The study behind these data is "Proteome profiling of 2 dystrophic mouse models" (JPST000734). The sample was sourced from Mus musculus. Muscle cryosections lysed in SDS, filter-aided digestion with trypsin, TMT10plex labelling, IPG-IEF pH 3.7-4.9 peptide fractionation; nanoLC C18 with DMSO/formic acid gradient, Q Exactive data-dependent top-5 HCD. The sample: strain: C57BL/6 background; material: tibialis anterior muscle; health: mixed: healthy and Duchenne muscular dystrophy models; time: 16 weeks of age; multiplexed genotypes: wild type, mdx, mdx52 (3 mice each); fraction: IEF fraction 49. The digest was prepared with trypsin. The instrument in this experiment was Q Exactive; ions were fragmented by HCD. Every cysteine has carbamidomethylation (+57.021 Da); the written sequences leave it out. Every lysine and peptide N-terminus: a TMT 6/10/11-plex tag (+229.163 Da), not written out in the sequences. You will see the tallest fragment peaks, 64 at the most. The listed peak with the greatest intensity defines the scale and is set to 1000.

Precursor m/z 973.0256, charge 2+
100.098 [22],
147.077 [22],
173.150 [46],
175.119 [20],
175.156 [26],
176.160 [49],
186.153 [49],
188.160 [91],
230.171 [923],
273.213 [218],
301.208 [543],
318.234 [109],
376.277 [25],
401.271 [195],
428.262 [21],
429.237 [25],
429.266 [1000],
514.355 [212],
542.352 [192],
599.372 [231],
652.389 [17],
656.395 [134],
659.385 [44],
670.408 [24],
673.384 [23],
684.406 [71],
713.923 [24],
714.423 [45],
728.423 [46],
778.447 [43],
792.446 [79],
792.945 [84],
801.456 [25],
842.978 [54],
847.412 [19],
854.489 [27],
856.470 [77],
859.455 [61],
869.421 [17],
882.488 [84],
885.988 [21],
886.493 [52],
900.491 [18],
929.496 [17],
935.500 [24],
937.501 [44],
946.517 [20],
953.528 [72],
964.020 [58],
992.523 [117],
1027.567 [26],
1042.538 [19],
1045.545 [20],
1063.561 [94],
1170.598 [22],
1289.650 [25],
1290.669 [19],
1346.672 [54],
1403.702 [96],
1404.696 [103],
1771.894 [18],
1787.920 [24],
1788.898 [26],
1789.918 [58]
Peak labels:
  147.08 y(2)
  935.50 y(7)
  992.52 y(8)
  1063.56 y(9)
  1289.65 y(11)
  1346.67 y(12)
  1403.70 y(13)
  301.21 b(1)
  429.27 b(2)
  542.35 b(3)
  599.37 b(4)
  656.40 b(5)
  882.49 b(7)
  953.53 b(8)
  684.41 b(10)++
  792.45 b(12)++
  856.47 b(13)++
  1045.55 y(9)-H2O
  273.21 a(1)
  401.27 a(2)
  514.36 a(3)
  854.49 a(7)
  964.02 precursor-H2O++
  230.17 intact tag
  792.95 b(12)++ M+1
  1404.70 y(13) M+1
Peptide: AQIGGPEAGKSEQSGA
Estimated confidence: almost certain, 99%
Could also be: none
Modifications: only the fixed ones | Formula: C76[13C]8H139N21[15N]2O29 | Cleavages seen: 12 of 15 | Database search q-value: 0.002 | Protein's organism: Mus musculus | Precursor neutral mass: 1944.037 Da | Order taken from the database: P6-E7, S11-E12, G15-A16